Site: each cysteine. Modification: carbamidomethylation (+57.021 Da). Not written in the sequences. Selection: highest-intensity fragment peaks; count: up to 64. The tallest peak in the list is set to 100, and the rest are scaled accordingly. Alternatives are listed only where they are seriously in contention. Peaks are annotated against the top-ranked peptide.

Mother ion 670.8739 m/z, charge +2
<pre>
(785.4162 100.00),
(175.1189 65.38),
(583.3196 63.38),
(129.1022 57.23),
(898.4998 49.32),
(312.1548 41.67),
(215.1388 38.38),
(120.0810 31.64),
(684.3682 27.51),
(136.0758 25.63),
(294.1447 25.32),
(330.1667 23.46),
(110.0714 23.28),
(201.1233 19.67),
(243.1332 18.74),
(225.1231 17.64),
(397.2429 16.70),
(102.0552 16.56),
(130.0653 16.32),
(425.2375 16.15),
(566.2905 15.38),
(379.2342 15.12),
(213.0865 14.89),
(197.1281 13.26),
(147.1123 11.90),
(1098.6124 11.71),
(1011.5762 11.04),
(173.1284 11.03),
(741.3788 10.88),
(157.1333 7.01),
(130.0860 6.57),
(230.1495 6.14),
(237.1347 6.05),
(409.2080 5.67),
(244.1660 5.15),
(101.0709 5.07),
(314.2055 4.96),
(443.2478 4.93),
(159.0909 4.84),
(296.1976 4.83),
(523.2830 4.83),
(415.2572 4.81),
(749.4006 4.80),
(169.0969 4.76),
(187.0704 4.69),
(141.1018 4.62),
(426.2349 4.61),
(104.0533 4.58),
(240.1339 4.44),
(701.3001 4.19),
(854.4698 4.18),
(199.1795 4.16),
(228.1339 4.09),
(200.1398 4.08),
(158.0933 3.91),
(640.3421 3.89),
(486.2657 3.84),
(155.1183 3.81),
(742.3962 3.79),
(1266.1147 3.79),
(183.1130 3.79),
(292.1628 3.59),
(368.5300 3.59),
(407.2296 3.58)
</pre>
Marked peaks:
- 175.1189: y1 +R
- 486.2657: y4 +PVD
- 583.3196: y5 +P
- 684.3682: y6 +T
- 785.4162: y7 +T
- 898.4998: y8 +I
- 1011.5762: y9 +L
- 1098.6124: y10 +S
- 243.1332: b2 +EL
- 330.1667: b3 +S
- 443.2478: b4 +L
- 158.0933: y1-17
- 566.2905: y5-17
- 225.1231: b2-18
- 312.1548: b3-18
- 425.2375: b4-18
- 102.0552: a1
- 215.1388: a2
- 415.2572: a4
- 173.1284: internal-LS-28
- 183.1130: internal-LS-18
- 197.1281: internal-PV
- 201.1233: internal-LS
- 296.1976: internal-LSL-18
- 314.2055: internal-LSL
- 409.2080: internal-PPVD
Assignment: ELSLITTPPVDR 99%
Modifications: none
Formula: C59H101N15O20
Precursor error: -1.1 ppm
Explained intensity: 61%
Backbone bonds with an ion: 8 of 11
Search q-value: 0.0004
Stretches of unproven order: E1-L2, P9-D11

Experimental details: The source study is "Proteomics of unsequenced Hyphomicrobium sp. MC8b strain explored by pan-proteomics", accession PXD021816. The sample was taken from Hyphomicrobium sp. MC8b. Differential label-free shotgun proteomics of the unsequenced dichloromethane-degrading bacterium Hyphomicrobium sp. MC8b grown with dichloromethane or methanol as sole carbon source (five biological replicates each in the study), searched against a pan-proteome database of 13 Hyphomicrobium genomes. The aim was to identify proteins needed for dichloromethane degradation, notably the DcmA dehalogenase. The sample: strain: MC8b; material: cells; medium: mineral minimal medium; time: exponential phase; genome: PRJEB40967. Digest: trypsin. Spectrometer: Q Exactive HF.